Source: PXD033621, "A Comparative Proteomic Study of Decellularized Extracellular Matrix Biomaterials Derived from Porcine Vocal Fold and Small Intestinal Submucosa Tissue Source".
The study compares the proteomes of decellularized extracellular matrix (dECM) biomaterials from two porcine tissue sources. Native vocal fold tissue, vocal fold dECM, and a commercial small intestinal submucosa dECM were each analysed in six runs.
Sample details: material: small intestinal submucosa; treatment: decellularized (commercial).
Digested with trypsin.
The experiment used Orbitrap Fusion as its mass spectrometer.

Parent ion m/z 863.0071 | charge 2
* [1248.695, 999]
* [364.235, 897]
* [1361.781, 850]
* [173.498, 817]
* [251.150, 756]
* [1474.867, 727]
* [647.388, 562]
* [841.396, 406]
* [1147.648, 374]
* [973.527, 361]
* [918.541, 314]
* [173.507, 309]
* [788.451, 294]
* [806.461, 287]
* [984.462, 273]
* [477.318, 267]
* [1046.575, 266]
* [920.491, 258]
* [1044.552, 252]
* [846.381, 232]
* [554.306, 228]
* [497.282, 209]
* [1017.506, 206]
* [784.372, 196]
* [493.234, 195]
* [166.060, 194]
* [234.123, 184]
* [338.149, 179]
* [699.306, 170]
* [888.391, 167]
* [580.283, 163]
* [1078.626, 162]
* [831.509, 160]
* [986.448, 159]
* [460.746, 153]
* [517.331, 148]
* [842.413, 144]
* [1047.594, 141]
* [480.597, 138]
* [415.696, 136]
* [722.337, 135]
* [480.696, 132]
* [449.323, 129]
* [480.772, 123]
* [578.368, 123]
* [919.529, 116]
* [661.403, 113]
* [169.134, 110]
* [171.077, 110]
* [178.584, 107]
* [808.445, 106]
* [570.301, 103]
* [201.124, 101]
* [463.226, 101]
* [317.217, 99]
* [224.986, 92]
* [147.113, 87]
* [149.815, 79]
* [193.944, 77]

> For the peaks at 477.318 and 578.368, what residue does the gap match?
The gap amounts to 101.050; the matching residue is threonine (T) at residue mass 101.048.

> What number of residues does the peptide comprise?
15 residues in total.

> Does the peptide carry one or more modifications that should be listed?
No reportable modification.

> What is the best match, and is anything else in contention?
IHLITTQSAIPYVLR
Match probability: 0.99

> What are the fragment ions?
1248.695 y11+; 364.235 b3+; 1361.781 y12+; 251.150 b2+; 1474.867 y13+; 647.388 y5+; 1147.648 y10+; 918.541 y8+; 806.461 y14++; 477.318 b4+; 1078.626 b10+; 831.509 y7+; 449.323 a4+; 578.368 b5+; 661.403 b6-H2O+

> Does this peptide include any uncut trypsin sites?
There are none.

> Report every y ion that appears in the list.
y5, y7, y8, y10, y11, y12, y13 and y14.

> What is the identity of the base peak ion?
m/z 1248.695 is due to y11+, that is, the last 11 residues (TTQSAIPYVLR), charge 1+.